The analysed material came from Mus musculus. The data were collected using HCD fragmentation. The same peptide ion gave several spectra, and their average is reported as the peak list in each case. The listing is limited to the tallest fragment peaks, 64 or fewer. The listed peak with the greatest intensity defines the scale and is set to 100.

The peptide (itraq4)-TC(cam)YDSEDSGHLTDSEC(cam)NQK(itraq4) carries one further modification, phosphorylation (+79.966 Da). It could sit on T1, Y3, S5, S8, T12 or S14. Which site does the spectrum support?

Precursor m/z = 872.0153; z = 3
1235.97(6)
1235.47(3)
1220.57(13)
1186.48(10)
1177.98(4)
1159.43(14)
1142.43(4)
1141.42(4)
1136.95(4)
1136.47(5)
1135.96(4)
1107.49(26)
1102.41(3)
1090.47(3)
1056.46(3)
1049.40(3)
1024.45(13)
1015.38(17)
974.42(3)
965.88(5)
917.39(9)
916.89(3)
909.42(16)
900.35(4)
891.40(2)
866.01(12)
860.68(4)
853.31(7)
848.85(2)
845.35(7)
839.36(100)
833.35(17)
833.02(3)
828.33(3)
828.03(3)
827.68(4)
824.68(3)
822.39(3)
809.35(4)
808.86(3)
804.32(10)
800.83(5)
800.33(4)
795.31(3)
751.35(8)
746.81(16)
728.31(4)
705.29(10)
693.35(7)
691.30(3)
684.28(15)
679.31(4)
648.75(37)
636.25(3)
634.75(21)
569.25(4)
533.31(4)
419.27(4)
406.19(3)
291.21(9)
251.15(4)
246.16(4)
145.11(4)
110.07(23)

T12, not S14, is consistent with b13²⁺ at 853.31, y6 at 909.42 and y7 at 1024.45. The ions b10²⁺ at 648.75, b11²⁺ at 705.29 and b9 at 1159.43 fit T12 and not S8. Placement on T12 fits b10²⁺ at 648.75, b7 at 1015.38 and b9 at 1159.43; placement on S5 does not. With the modification at T12, the peptide reads (itraq4)-TC(cam)YDSEDSGHLT(ph)DSEC(cam)NQK(itraq4).

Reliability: firm
Assigned peaks:
y1 291.21
y2 419.27
y3 533.31
y4 693.35
y5 822.39
y6 909.42
y7 1024.45
y10²⁺ 728.31
y12²⁺ 800.33
y15²⁺ 965.88
b1 246.16
b2 406.19
b3 569.25
b4 684.28
b6 900.35
b7 1015.38
b8 1102.41
b9 1159.43
b10²⁺ 648.75
b11²⁺ 705.29
b13²⁺ 853.31
y8-H3PO4 1107.49
y9-H3PO4 1220.57
y10-H3PO4²⁺ 679.31
y12-H3PO4²⁺ 751.35
y13-H3PO4²⁺ 808.86
y13-H2O²⁺ 848.85
y15-H3PO4²⁺ 916.89
y16-H3PO4²⁺ 974.42
y18-H3PO4²⁺ 1135.96
b9-H2O 1141.42
b12-H3PO4²⁺ 746.81
b13-H3PO4²⁺ 804.32
b17-H3PO4²⁺ 1049.40
parent-H3PO4³⁺ 839.36
parent-H2O³⁺ 866.01
HL internal 251.15
imm H 110.07
cleaved tag 145.11
y12²⁺ M+1 800.83
y18-H3PO4²⁺ M+1 1136.47
b9-H2O M+1 1142.43